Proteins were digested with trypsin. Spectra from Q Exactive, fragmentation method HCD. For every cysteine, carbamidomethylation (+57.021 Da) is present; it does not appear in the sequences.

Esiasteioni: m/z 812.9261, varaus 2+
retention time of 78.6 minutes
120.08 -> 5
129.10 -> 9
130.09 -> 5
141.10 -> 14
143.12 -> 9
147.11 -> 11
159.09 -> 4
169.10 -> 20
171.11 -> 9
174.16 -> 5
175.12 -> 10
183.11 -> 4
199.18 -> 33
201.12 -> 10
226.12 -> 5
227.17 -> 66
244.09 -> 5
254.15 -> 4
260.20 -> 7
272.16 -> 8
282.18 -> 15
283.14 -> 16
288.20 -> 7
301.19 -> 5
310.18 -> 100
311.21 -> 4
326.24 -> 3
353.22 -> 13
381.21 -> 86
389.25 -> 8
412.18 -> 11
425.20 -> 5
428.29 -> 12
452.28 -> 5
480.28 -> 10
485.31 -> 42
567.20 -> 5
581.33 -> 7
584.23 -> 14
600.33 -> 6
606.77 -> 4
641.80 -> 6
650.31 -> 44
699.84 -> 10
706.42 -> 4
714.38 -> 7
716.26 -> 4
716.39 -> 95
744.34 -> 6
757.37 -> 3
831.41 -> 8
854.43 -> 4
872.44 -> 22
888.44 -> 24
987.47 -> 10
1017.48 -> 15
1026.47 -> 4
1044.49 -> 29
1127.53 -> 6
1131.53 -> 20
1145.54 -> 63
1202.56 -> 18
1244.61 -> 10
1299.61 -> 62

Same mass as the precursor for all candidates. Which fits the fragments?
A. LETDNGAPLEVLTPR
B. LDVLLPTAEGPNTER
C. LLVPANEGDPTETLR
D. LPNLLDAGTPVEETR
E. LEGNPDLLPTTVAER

The answer is C. The number of matched b and y ions is 1 for A, 1 for B, 14 for C, 3 for D and 1 for E.

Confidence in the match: highly likely, 90%
Assigned peaks:
175.12  y1
288.20  y2
389.25  y3
716.39  y6
831.41  y7
888.44  y8
1017.48  y9
1131.53  y10
1202.56  y11
1299.61  y12
650.31  y12(2+)
699.84  y13(2+)
227.17  b2
326.24  b3
641.80  y12-17(2+)
199.18  a2
283.14  int(PAN)
412.18  int(PANE)
584.23  int(PANEGD)